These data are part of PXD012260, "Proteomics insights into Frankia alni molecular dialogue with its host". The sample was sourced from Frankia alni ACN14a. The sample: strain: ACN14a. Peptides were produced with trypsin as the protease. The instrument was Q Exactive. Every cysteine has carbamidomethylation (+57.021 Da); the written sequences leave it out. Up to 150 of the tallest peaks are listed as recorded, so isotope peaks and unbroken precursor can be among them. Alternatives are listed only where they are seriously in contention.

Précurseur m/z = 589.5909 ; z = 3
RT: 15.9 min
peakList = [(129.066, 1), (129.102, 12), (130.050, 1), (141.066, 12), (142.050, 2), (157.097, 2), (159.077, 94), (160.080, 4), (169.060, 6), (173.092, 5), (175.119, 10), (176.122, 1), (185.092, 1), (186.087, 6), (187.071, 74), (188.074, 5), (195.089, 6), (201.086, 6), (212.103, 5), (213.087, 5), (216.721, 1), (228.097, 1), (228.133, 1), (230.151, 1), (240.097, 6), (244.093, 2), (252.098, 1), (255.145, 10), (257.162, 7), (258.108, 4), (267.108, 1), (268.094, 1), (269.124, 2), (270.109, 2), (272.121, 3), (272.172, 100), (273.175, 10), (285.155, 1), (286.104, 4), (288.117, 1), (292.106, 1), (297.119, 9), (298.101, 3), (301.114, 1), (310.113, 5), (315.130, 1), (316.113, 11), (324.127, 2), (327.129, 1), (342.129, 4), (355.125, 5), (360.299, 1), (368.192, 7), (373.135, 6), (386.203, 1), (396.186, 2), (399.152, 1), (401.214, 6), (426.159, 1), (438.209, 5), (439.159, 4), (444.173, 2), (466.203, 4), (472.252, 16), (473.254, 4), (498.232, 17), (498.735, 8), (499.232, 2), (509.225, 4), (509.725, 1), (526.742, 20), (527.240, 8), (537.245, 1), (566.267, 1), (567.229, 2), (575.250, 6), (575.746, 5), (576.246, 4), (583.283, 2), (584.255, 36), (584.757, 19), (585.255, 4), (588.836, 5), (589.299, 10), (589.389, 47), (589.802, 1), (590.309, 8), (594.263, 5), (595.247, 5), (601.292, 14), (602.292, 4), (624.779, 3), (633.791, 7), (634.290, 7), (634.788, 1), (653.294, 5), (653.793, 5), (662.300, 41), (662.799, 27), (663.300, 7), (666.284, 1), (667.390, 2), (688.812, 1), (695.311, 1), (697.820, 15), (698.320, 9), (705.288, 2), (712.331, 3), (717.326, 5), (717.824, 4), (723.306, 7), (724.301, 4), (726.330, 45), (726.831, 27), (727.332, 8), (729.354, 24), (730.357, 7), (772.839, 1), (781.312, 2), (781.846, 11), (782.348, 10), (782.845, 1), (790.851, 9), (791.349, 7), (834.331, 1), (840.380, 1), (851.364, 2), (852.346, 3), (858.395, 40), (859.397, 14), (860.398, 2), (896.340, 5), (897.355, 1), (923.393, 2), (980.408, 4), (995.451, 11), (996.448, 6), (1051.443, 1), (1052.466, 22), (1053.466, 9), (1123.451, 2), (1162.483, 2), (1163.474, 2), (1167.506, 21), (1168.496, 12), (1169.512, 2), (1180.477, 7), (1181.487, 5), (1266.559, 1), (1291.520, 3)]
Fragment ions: 175.12 y1; 272.17 y2; 401.21 y3; 472.25 y4; 601.29 y5; 729.35 y6; 858.40 y7; 995.45 y8; 498.23 y8(2+); 1052.47 y9; 526.74 y9(2+); 1167.51 y10; 584.26 y10(2+); 633.79 y11(2+); 662.30 y12(2+); 697.82 y13(2+); 726.33 y14(2+); 790.85 y15(2+); 187.07 b2; 316.11 b3; 373.14 b4; 444.17 b5; 255.15 y2-NH3; 583.28 y5-H2O; 712.33 y6-NH3; 840.38 y7-H2O; 575.25 y10-H2O(2+); 624.78 y11-H2O(2+); 653.29 y12-H2O(2+); 653.79 y12-NH3(2+); 688.81 y13-H2O(2+); 717.33 y14-H2O(2+); 781.85 y15-H2O(2+); 169.06 b2-H2O; 298.10 b3-H2O; 355.13 b4-H2O; 426.16 b5-H2O; 159.08 a2; 288.12 a3; 129.07 internal GA; 129.10 internal GV-CO; 157.10 internal GV; 173.09 internal AE-CO; 186.09 internal GAG; 195.09 internal GH; 201.09 internal AE; 228.13 internal AGV; 240.10 internal EQ-H2O; 258.11 internal EQ; 267.11 internal HE; 285.16 internal GAGV; 310.11 internal DGH; 315.13 internal EGAG; 439.16 internal DGHE; 160.08 a2 iso1; 176.12 y1 iso1; 188.07 b2 iso1; 273.18 y2 iso1; 473.25 y4 iso1; 498.74 y8(2+) iso1; 499.23 y8(2+) iso2; 527.24 y9(2+) iso1; 575.75 y10-H2O(2+) iso1; 576.25 y10-H2O(2+) iso2; 584.76 y10(2+) iso1; 585.26 y10(2+) iso2; 602.29 y5 iso1; 634.29 y11(2+) iso1; 634.79 y11(2+) iso2; 662.80 y12(2+) iso1; 663.30 y12(2+) iso2; 698.32 y13(2+) iso1; 717.82 y14-H2O(2+) iso1; 726.83 y14(2+) iso1; 727.33 y14(2+) iso2; 730.36 y6 iso1; 782.35 y15-H2O(2+) iso1; 782.85 y15-H2O(2+) iso2; 791.35 y15(2+) iso1; 859.40 y7 iso1; 860.40 y7 iso2; 996.45 y8 iso1; 1053.47 y9 iso1
Possible identities:
#1 DAEGAGVDGHEQEAEPR (0.99)
Mods: none
Elemental formula: C70H107N23O31
Explained intensity: 79%
Backbone bonds with an ion: 15 of 16
Organism: Frankia alni
Neutral mass: 1765.751 Da
Order not fixed by the main ion series: D1-A2